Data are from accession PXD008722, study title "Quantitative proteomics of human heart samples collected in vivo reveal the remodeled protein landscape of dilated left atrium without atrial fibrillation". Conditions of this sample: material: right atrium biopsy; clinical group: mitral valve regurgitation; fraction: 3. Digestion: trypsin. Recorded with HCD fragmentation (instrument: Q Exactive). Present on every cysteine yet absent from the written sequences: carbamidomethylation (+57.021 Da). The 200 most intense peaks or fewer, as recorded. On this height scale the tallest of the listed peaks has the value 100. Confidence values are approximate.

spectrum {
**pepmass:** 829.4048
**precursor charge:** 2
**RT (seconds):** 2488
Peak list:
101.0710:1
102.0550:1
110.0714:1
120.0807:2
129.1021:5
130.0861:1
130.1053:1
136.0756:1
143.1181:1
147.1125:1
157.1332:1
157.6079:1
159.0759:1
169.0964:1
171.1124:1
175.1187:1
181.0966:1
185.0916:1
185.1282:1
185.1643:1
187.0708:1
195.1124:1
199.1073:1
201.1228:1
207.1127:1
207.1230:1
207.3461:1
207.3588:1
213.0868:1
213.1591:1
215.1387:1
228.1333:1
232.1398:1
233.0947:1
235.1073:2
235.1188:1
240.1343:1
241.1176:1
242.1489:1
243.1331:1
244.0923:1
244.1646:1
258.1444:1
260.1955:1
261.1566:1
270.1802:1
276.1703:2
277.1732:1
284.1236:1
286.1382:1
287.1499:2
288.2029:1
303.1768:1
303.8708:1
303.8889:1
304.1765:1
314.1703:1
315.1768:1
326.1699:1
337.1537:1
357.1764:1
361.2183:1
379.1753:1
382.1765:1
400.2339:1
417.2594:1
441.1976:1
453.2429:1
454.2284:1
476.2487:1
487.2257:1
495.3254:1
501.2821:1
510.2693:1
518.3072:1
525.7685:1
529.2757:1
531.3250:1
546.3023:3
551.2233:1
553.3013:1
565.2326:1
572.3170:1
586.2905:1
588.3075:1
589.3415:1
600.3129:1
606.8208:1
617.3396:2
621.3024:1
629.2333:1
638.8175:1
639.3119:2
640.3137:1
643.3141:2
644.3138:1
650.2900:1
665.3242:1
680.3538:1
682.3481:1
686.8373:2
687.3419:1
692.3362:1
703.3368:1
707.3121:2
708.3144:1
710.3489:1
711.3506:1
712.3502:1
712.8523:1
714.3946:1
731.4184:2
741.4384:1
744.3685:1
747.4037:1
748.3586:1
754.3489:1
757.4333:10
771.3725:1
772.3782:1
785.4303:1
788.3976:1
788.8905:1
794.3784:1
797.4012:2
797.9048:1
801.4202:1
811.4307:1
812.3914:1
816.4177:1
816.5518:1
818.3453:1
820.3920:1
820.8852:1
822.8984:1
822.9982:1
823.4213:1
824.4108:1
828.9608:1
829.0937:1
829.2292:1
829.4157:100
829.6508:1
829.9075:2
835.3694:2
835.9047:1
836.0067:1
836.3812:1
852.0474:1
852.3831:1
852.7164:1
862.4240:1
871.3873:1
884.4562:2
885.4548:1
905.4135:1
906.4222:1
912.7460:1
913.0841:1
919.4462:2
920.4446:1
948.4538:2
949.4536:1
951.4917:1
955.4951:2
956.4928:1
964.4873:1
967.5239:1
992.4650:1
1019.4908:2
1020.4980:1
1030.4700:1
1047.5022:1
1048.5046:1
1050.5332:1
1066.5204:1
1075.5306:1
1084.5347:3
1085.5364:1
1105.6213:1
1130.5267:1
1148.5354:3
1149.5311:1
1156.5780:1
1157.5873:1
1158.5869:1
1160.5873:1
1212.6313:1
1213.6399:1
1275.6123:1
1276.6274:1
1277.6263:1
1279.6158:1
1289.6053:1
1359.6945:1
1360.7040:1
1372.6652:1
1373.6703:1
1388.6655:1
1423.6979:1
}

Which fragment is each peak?
  101.07 imm(Q)
  102.06 imm(E)
  120.08 imm(F)
  175.12 y1
  207.11 a2
  232.14 y2
  235.11 b2
  314.17 internal-EAL
  315.18 y3-CH4SO
  379.18 y3
  382.18 b3
  476.25 b8^2+
  487.23 y5-CH4SO
  510.27 b4
  551.22 y5
  586.29 y6-CH4SO
  606.82 y12-CH4SO^2+
  621.30 b5-H2O
  638.82 y12^2+
  639.31 b5
  640.31 b5 13C
  643.31 y7-CH4SO
  644.31 y7-CH4SO 13C
  650.29 y6
  680.35 y13-CH4SO^2+
  692.34 b6-H2O
  707.31 y7
  708.31 y7 13C
  710.35 b6
  711.35 b6 13C
  712.35 y13^2+
  712.85 y13^2+ 13C
  771.37 y8-CH4SO
  772.38 y8-CH4SO 13C
  797.40 p-CH4SO^2+
  797.90 p-CH4SO^2+ 13C
  818.35 y8-NH3
  820.39 p-H2O^2+
  820.89 p-NH3^2+
  835.37 y8
  884.46 y9-CH4SO
  885.45 y9-CH4SO 13C
  948.45 y9
  949.45 y9 13C
  951.49 b8
  955.50 y10-CH4SO
  956.49 y10-CH4SO 13C
  1019.49 y10
  1020.50 y10 13C
  1084.53 y11-CH4SO
  1085.54 y11-CH4SO 13C
  1130.53 y11-H2O
  1148.54 y11
  1149.53 y11 13C
  1212.63 y12-CH4SO
  1213.64 y12-CH4SO 13C
  1276.63 y12
  1277.63 y12 13C
  1359.69 y13-CH4SO
  1360.70 y13-CH4SO 13C
  1423.70 y13

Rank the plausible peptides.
{"SFFKEALQGVGDM[Oxidation]GR": "near certain"}